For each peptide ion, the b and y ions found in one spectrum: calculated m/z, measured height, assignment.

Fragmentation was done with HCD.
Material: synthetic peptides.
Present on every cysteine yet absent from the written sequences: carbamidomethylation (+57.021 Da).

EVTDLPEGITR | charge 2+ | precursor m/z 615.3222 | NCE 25
175.1190	13	y1
229.1183	9	b2
276.1666	5	y2
330.1660	5	b3
336.6874	6	y6²⁺
393.2294	4	y7²⁺
445.1929	8	b4
446.2722	5	y4
501.2667	3	y9²⁺
558.2770	6	b5
672.3675	100	y6
785.4516	9	y7
900.4785	10	y8
1001.5262	32	y9

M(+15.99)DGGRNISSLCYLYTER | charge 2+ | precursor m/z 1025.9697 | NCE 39
175.1190	100	y1
304.1616	10	y2
405.2092	19	y3
568.2725	23	y4
681.3566	9	y5
844.4199	19	y6
894.9385	71	y15²⁺
952.4520	14	y16²⁺
1004.4506	20	y7
1117.5347	13	y8
1204.5667	34	y9
1291.5988	45	y10
1518.7257	13	y12

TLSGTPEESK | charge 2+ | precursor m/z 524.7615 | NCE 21
215.1390	49	b2
234.1448	2	y2
302.1711	5	b3
359.1925	1	b4
363.1874	1	y3
417.6956	2	y8²⁺
460.2402	3	b5
474.2376	3	y9²⁺
589.2828	11	y5
690.3304	2	y6
747.3519	10	y7
815.3781	1	b8
834.3840	100	y8
902.4102	1	b9
947.4680	1	y9

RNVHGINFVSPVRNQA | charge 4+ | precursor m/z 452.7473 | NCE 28
254.1430	3	b4²⁺
282.6537	5	b5²⁺
339.1957	7	b6²⁺
342.6930	17	y6²⁺
370.2197	4	b3
375.5368	13	b10³⁺
386.2090	6	y7²⁺
396.2172	100	b7²⁺
469.7514	93	b8²⁺
488.2576	5	y4
507.2786	6	b4
519.2856	8	b9²⁺
530.9586	2	b14³⁺
551.2936	2	y15³⁺
562.8016	5	b10²⁺
587.3260	9	y5
677.3842	5	b6
684.3787	43	y6
771.4108	31	y7
791.4271	17	b7
938.4955	2	b8

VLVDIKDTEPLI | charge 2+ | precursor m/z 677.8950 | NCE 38
132.1019	15	y1
213.1598	100	b2
245.1860	15	y2
312.2282	6	b3
342.2387	27	y3
427.2551	31	b4
540.3392	8	b5
815.4509	7	y7
884.5088	7	b8
928.5350	4	y8
1013.5513	14	b9
1043.5619	3	y9
1142.6304	3	y10